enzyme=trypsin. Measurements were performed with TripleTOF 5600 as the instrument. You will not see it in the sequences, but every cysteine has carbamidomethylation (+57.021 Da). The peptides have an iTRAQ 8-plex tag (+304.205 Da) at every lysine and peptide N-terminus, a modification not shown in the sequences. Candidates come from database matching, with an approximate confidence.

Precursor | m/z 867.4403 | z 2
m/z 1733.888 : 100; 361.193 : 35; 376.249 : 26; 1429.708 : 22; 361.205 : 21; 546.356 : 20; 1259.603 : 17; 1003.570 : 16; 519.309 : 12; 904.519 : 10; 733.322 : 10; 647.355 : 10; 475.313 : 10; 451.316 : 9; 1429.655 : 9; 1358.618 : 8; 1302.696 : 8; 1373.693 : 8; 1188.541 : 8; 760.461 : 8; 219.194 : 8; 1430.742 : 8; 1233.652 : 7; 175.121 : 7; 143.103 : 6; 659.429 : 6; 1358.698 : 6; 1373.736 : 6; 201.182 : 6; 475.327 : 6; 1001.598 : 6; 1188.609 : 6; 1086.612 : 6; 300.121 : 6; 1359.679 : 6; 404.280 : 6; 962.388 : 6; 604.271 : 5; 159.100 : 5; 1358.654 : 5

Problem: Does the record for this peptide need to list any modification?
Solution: No modifications to list.

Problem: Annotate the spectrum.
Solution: y1 (175.121), y2 (361.193), b1 (376.249), b2 (475.313), b3 (546.356), y4 (604.271), b4 (659.429), y5 (733.322), y7 (962.388), b7 (1001.598), y9 (1188.541), y10 (1259.603), y11 (1358.654), y11 13C (1359.679), b10 (1373.736), parent (1733.888)

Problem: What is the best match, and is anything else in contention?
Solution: AVALLNDEQDWR
Confidence in the match: 0.99

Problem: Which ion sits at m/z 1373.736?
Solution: The signal at m/z 1373.736 is annotated b10: the first 10 residues (AVALLNDEQD), charge 1+.

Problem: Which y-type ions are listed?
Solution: y1, y2, y4, y5, y7, y9, y10 and y11.